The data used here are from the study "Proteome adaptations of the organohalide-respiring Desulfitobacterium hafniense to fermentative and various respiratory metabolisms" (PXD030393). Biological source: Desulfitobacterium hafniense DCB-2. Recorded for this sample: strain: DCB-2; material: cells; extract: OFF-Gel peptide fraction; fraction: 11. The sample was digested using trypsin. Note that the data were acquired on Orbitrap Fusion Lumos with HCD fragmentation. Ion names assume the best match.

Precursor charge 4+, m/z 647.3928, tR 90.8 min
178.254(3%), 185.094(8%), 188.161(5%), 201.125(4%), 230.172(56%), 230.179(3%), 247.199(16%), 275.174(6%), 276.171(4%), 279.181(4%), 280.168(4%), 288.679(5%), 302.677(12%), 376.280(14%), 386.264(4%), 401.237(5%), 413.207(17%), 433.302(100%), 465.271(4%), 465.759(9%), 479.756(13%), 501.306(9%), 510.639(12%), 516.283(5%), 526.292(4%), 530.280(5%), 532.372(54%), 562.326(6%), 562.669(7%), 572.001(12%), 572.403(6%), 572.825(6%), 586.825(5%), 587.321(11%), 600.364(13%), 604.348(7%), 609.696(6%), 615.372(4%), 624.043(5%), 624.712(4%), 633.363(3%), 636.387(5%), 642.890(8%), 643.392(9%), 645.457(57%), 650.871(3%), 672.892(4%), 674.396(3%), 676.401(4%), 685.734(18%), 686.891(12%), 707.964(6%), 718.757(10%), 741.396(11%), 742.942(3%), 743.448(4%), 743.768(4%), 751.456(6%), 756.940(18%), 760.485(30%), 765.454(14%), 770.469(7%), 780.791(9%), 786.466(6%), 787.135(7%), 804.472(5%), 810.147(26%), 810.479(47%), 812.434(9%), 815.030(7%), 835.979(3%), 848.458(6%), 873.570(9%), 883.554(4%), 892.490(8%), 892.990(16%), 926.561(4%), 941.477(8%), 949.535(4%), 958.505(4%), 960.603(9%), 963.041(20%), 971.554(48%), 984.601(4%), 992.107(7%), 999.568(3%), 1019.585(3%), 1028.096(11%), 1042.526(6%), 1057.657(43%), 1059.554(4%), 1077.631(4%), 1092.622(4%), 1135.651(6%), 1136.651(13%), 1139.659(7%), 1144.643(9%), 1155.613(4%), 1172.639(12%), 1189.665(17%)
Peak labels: 376.280 (y1 +K(+229.16)); 433.302 (y2 +G); 532.372 (y3 +V); 645.457 (y4 +L); 760.485 (y5 +D); 873.570 (y6 +L); 960.603 (y7 +S); 1057.657 (y8 +P); 707.964 (y9^2 +K(+229.16)); 815.030 (y11^2 +TL); 992.107 (y15^2); 604.348 (b2 +(+229.16)-W(+31.99)R); 302.677 (b2^2); 958.505 (b6); 479.756 (b6^2); 1059.554 (b7 +T); 530.280 (b7^2); 1172.639 (b8 +L); 586.825 (b8^2); 765.454 (b9^2 +K(+229.16)); 510.639 (b9^3); 572.001 (b11^3 +PS); 609.696 (b12^3 +L); 971.554 (b13^2 +D); 1028.096 (b14^2 +L); 685.734 (b14^3); 1077.631 (b15^2 +V); 718.757 (b15^3); 587.321 (b2-NH3); 741.396 (b4-NH3); 812.434 (b5-NH3); 941.477 (b6-NH3); 1042.526 (b7-NH3); 1155.613 (b8-NH3); 756.940 (b9-NH3^2); 963.041 (b13-NH3^2); 1019.585 (b14-NH3^2); 1144.643 (a8); 642.890 (precursor-H2O^4); 185.094 (int(PS)); 201.125 (int(SL)); 413.207 (int(PSLD)); 526.292 (int(PSLDL)); 572.403 (int(TLK(+229.16))); 230.172 (intact tag)
Proposed sequence: (+229.16)-W(+31.99)RPGAETLK(+229.16)PSLDLVGK(+229.16)
How sure: probable
Competing matches: nothing close
Modifications: a TMT 6/10/11-plex tag on the N-terminus, dioxidation on W1, a TMT 6/10/11-plex tag on K9 and a TMT 6/10/11-plex tag on K17 | Chemical formula: C109[13C]12H199N26[15N]3O32 | Monoisotopic mass: 2585.5150 Da | Protein match: Alkyl hydroperoxide reductase C (Dhaf_0476, B8FTZ4) | Organism: Desulfitobacterium hafniense | Precursor neutral mass: 2585.542 Da